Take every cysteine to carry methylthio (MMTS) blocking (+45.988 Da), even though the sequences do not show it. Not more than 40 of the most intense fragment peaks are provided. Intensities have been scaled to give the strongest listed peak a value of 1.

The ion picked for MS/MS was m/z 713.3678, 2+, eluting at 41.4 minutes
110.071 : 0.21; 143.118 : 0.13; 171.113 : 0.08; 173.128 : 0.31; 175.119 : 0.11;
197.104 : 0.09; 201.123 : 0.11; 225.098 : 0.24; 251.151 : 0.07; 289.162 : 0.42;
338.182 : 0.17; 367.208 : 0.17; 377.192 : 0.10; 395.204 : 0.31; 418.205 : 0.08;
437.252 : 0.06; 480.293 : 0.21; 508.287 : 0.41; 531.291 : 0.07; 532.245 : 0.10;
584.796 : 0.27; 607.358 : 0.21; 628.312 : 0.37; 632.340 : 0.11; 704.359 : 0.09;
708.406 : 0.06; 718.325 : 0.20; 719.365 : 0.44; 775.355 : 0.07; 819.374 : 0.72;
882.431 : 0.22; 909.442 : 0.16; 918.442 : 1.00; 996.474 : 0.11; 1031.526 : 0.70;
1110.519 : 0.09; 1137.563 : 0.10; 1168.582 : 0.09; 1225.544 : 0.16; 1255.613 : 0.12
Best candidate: AVSHLVTWQDNR, probability 0.99
PTMs: none
Molecular formula: C62H96N20O19
Matched intensity: 78%
Peak annotations:
m/z 918.442: y7
m/z 819.374: y6
m/z 1031.526: y8
m/z 289.162: y2
m/z 508.287: b5
m/z 628.312: y10++
m/z 395.204: b4
m/z 584.796: y9++
m/z 225.098: int(SH)
m/z 607.358: b6
m/z 480.293: a5
m/z 110.071: immonium H
m/z 718.325: y5
m/z 367.208: a4
m/z 338.182: int(SHL)
m/z 143.118: a2
m/z 1255.613: y10
m/z 175.119: y1
m/z 377.192: b4-H2O
m/z 1137.563: b10
m/z 532.245: y4
m/z 704.359: p-H2O++
m/z 197.104: int(SH-CO)
m/z 1168.582: y9
m/z 171.113: b2
m/z 251.151: int(HL)
m/z 708.406: b7
m/z 437.252: int(VSHL)
Probably mixed in: SLDNNYSTLNER, 2+, precursor 713.33. Ions: b2 201.123, y3 418.205, y4 531.291, y5 632.340, y6 719.365, y7 882.431, y8 996.474, y9 1110.519, y10 1225.544

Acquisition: Biological source: Rattus norvegicus. Sample conditions: strain: BXH6 recombinant inbred; material: liver; genotype: wild type. The proteins had been digested by trypsin. Acquired on Orbitrap Exploris 480 with HCD.